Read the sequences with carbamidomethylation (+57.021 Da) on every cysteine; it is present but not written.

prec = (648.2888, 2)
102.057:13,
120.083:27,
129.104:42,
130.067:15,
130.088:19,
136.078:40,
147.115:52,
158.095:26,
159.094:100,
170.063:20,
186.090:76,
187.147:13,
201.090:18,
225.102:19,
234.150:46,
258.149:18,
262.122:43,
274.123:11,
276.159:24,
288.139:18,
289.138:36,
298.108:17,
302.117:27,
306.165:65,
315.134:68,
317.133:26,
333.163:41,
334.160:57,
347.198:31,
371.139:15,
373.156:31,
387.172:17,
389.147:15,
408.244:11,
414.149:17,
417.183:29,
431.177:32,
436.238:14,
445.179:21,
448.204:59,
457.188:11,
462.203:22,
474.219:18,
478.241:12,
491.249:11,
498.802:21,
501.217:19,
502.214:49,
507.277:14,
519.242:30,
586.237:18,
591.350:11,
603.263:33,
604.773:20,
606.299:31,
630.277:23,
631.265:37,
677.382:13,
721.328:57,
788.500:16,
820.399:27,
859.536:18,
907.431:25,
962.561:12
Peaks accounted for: none made
Proposed sequence: unknown

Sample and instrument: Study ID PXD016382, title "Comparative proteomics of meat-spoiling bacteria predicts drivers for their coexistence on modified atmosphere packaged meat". Protease for the digest: trypsin. Recorded with HCD fragmentation (instrument: Q Exactive HF-X).